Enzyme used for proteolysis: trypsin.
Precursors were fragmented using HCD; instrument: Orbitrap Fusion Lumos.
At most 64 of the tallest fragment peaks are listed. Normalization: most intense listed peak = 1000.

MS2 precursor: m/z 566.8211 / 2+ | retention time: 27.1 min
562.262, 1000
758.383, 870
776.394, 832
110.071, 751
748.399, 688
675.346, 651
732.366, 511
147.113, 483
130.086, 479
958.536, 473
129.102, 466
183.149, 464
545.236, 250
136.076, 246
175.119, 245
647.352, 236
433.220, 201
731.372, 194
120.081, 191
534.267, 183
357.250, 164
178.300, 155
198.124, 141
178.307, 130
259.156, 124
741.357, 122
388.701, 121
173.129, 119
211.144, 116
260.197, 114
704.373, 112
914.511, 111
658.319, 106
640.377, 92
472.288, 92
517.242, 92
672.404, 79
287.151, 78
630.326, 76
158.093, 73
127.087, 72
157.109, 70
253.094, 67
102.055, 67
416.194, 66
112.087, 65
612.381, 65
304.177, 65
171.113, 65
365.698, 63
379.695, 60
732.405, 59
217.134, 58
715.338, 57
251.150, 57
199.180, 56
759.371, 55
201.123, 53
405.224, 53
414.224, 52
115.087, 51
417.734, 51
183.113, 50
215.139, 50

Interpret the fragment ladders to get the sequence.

Neutral mass 1131.628 Da (precursor m/z 566.8211, 2+).

y series from the C-terminal end, starting value H2O + H+ (19.018):
y1 147.113: +128.095 = K
y2 260.197: +113.084 = L/I
y3 357.250: +97.053 = P
From the last y ion to the whole peptide (MH+): 775.38 = a gap that this step does not resolve

Take a proton (1.007) as the start and read the b series from the N-terminus:
b2 304.177: +303.170 = a gap (could be F + R, in either order)
b3 433.220: +129.043 = E
b4 562.262: +129.042 = E
b5 675.346: +113.084 = L/I
b6 776.394: +101.048 = T
(MH+ - H2O) less the final b ion: 338.23 = a gap that this step does not resolve

That gives [gap 303.170]EELTPLK; these steps do not settle the rest. L is written for L/I.

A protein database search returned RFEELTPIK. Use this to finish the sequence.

RF weighs 303.170, for the gap of 303.170.
Its calculated mass is 1131.629 Da, and the precursor gives 1131.628.

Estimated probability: 0.99
Fragment annotation:
m/z 562.26: b4
m/z 758.38: b6-H2O
m/z 776.39: b6
m/z 748.40: a6
m/z 675.35: b5
m/z 147.11: y1
m/z 130.09: y1-NH3
m/z 129.10: y1-H2O
m/z 183.15: int. PI-CO
m/z 545.24: b4-NH3
m/z 647.35: a5
m/z 433.22: b3
m/z 120.08: imm F
m/z 534.27: a4
m/z 357.25: y3
m/z 388.70: b6++
m/z 211.14: int. PI
m/z 260.20: y2
m/z 658.32: b5-NH3
m/z 287.15: b2-NH3
m/z 102.06: imm E
m/z 416.19: b3-NH3
m/z 112.09: imm R-NH3
m/z 304.18: b2
m/z 379.70: b6-H2O++
m/z 759.37: b6-NH3
m/z 405.22: a3
m/z 215.14: int. LT